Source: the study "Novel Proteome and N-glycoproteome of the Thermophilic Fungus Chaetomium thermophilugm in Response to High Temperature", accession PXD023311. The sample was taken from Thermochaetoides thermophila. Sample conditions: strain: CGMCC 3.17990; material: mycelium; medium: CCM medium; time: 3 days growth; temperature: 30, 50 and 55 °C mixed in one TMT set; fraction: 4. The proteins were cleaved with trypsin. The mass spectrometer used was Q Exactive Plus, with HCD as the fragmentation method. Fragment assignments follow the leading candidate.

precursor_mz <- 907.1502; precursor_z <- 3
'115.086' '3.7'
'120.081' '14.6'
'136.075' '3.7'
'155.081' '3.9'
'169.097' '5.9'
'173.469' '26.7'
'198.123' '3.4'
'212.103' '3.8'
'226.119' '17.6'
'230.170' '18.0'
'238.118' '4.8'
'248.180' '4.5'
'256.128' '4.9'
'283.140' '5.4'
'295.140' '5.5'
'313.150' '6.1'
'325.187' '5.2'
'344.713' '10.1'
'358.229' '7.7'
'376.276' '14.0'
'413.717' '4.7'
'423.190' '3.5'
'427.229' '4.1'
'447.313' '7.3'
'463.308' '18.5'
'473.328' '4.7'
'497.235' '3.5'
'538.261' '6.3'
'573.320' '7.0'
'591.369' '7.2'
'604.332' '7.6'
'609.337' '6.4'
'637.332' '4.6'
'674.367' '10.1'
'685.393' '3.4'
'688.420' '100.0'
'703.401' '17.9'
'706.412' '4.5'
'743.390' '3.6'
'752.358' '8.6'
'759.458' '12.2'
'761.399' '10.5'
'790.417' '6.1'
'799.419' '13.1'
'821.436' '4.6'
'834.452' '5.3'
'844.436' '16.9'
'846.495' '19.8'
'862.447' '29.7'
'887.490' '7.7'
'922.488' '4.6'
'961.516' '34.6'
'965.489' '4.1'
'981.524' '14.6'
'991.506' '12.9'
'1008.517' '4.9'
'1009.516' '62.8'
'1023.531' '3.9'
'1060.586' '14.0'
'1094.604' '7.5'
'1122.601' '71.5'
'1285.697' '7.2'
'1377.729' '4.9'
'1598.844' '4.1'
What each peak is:
376.28  y1 +K[TMT6plex]
463.31  y2 +S
591.37  y3 +Q
688.42  y4 +P
344.71  y4^2
759.46  y5 +A
846.50  y6 +S
961.52  y7 +D
1060.59  y8 +V
1285.70  y10 +PQ
799.42  y14^2
1023.53  y18^2
358.23  b1 +[TMT6plex]-Q
573.32  b3 +SQ
674.37  b4 +T
761.40  b5 +S
862.45  b6 +T
1009.52  b7 +F
1122.60  b8 +L
1377.73  b11 +PGT
790.42  y14-H2O^2
743.39  b5-H2O
844.44  b6-H2O
991.51  b7-H2O
834.45  a6
981.52  a7
1094.60  a8
155.08  PG internal
169.10  AP internal
198.12  PQ-CO internal
226.12  PQ internal
238.12  PGT-H2O internal
256.13  PGT internal
283.14  GPQ internal
295.14  PQS-H2O internal
313.15  PQS internal
325.19  PQV internal
538.26  PGTGPQ internal
120.08  imm. F
230.17  tag ion
Candidate sequences:
1. [TMT6plex]-QSQTSTFLPGTGPQVDSAPQSK[TMT6plex] [high]
Formula: C112[13C]8H193N29[15N]2O40; Calculated mass: 2718.4230 Da; Mass error: +2.1 ppm; Explained intensity: 80%; Backbone bonds with an ion: 17 of 21; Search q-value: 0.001; Species: Chaetomium thermophilum